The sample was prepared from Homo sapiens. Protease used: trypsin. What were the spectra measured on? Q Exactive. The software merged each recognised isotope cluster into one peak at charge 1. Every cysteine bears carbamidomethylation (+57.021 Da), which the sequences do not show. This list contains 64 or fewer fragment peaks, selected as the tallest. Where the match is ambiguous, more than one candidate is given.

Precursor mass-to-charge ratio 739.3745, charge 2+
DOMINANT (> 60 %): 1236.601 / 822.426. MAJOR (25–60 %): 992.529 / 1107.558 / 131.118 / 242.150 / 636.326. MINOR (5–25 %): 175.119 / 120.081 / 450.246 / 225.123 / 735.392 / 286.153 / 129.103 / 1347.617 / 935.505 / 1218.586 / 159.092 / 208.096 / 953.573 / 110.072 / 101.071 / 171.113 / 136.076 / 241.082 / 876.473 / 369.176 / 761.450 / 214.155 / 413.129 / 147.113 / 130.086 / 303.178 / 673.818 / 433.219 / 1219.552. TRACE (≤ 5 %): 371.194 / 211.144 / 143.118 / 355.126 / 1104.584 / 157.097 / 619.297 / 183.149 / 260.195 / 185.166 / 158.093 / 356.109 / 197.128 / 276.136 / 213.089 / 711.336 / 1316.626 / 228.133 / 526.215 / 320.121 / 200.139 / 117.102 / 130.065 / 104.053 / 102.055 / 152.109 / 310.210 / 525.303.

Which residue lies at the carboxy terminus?
Arginine, i.e. R.

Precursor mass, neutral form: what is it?
Computed: 1476.734 Da. Method: (m/z − 1.00728) × 2.

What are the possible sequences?
LQEDGLSVWFQR, 0.99

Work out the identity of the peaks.
101.07 (imm Q), 102.06 (imm E), 120.08 (imm F), 143.12 (int. GL-CO), 158.09 (y1-NH3), 159.09 (imm W), 171.11 (int. GL), 175.12 (y1), 214.16 (a2), 225.12 (b2-NH3), 242.15 (b2), 276.14 (int. FQ), 286.15 (y2-NH3), 303.18 (y2), 371.19 (b3), 433.22 (y3-NH3), 450.25 (y3), 526.22 (b5-NH3), 619.30 (y4-NH3), 636.33 (y4), 735.39 (y5), 822.43 (y6), 935.51 (y7), 992.53 (y8), 1107.56 (y9), 1218.59 (y10-H2O), 1236.60 (y10)

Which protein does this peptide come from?
1-phosphatidylinositol 4,5-bisphosphate phosphodiesterase delta-3 (PLCD3, Q8N3E9), residues 87 to 98.

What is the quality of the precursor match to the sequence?
Theoretical m/z 739.3753; mass error -1.1 ppm.